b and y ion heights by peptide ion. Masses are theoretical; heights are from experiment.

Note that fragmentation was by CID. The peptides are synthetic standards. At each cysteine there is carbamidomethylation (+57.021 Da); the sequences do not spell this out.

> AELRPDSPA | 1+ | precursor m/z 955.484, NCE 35
* 470.27 -> 8 [b4+]
* 486.22 -> 2 [y5+]
* 682.35 -> 100 [b6+]
* 755.40 -> 80 [y7+]
* 769.38 -> 12 [b7+]
* 866.44 -> 6 [b8+]
* 884.45 -> 5 [y8+]

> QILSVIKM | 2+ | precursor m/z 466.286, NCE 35
* 150.06 -> 33 [y1+]
* 242.15 -> 22 [b2+]
* 278.15 -> 78 [y2+]
* 345.71 -> 22 [y6++]
* 391.24 -> 100 [y3+]
* 442.27 -> 11 [b4+]
* 490.31 -> 44 [y4+]
* 577.34 -> 56 [y5+]
* 654.42 -> 22 [b6+]
* 690.42 -> 56 [y6+]
* 782.51 -> 56 [b7+]

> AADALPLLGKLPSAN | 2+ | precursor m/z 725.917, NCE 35
* 258.11 -> 4 [b3+]
* 329.15 -> 5 [b4+]
* 388.18 -> 20 [y4+]
* 442.23 -> 30 [b5+]
* 501.27 -> 7 [y5+]
* 505.31 -> 6 [y10++]
* 539.28 -> 2 [b6+]
* 561.85 -> 4 [y11++]
* 580.86 -> 3 [b12++]
* 597.37 -> 2 [y12++]
* 624.37 -> 4 [b13++]
* 629.36 -> 10 [y6+]
* 652.37 -> 8 [b7+]
* 654.88 -> 6 [y13++]
* 659.89 -> 10 [b14++]
* 686.38 -> 42 [y7+]
* 690.40 -> 4 [y14++]
* 765.45 -> 26 [b8+]
* 799.47 -> 7 [y8+]
* 822.47 -> 7 [b9+]
* 912.55 -> 2 [y9+]
* 950.57 -> 5 [b10+]
* 1009.60 -> 100 [y10+]
* 1063.65 -> 30 [b11+]
* 1122.69 -> 2 [y11+]
* 1247.74 -> 1 [b13+]

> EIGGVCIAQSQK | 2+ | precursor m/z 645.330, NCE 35
* 243.13 -> 6 [b2+]
* 275.17 -> 1 [y2+]
* 300.16 -> 1 [b3+]
* 357.18 -> 2 [b4+]
* 362.20 -> 38 [y3+]
* 417.71 -> 2 [y7++]
* 456.25 -> 13 [b5+]
* 467.24 -> 2 [y8++]
* 490.26 -> 30 [y4+]
* 495.76 -> 3 [y9++]
* 524.27 -> 32 [y10++]
* 561.30 -> 64 [y5+]
* 580.81 -> 2 [y11++]
* 616.28 -> 9 [b6+]
* 674.38 -> 24 [y6+]
* 729.36 -> 12 [b7+]
* 800.40 -> 8 [b8+]
* 834.41 -> 100 [y7+]
* 928.46 -> 9 [b9+]
* 933.48 -> 6 [y8+]
* 990.50 -> 6 [y9+]
* 1015.49 -> 3 [b10+]
* 1047.53 -> 27 [y10+]
* 1143.55 -> 4 [b11+]
* 1160.61 -> 1 [y11+]

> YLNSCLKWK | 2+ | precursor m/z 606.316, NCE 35
* 277.15 -> 18 [b2+]
* 287.69 -> 3 [y4++]
* 333.19 -> 27 [y2+]
* 391.20 -> 7 [b3+]
* 411.22 -> 4 [y6++]
* 461.29 -> 12 [y3+]
* 468.24 -> 61 [y7++]
* 478.23 -> 6 [b4+]
* 524.78 -> 36 [y8++]
* 533.26 -> 3 [b8++]
* 574.37 -> 33 [y4+]
* 638.26 -> 4 [b5+]
* 734.40 -> 23 [y5+]
* 751.34 -> 11 [b6+]
* 821.43 -> 34 [y6+]
* 879.44 -> 13 [b7+]
* 935.48 -> 100 [y7+]
* 1048.56 -> 6 [y8+]
* 1065.52 -> 23 [b8+]

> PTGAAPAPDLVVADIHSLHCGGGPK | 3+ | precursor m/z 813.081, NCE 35
* 256.13 -> 1 [b3+]
* 327.17 -> 3 [b4+]
* 398.20 -> 7 [b5+]
* 525.25 -> 1 [y10++]
* 566.29 -> 1 [b7+]
* 575.26 -> 1 [y6+]
* 581.79 -> 2 [y11++]
* 712.32 -> 3 [y7+]
* 724.36 -> 1 [y14++]
* 763.40 -> 2 [b16++]
* 778.37 -> 2 [b9+]
* 825.40 -> 1 [y8+]
* 891.46 -> 2 [b10+]
* 912.44 -> 3 [y9+]
* 931.99 -> 2 [b19++]
* 936.48 -> 10 [y18++]
* 971.99 -> 2 [y19++]
* 990.53 -> 1 [b11+]
* 1012.01 -> 2 [b20++]
* 1020.52 -> 100 [y20++]
* 1049.49 -> 1 [y10+]
* 1056.04 -> 18 [y21++]
* 1091.56 -> 2 [y22++]
* 1120.07 -> 17 [y23++]
* 1162.58 -> 2 [y11+]
* 1170.59 -> 3 [y24++]
* 1275.66 -> 1 [b14+]

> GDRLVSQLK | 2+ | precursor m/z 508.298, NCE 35
* 147.11 -> 4 [y1+]
* 260.20 -> 12 [y2+]
* 329.16 -> 8 [b3+]
* 378.70 -> 4 [b7++]
* 422.27 -> 100 [y7++]
* 435.25 -> 4 [b8++]
* 442.24 -> 4 [b4+]
* 475.29 -> 19 [y4+]
* 479.79 -> 2 [y8++]
* 541.31 -> 23 [b5+]
* 574.36 -> 6 [y5+]
* 628.34 -> 8 [b6+]
* 687.44 -> 10 [y6+]
* 756.40 -> 48 [b7+]
* 869.48 -> 65 [b8+]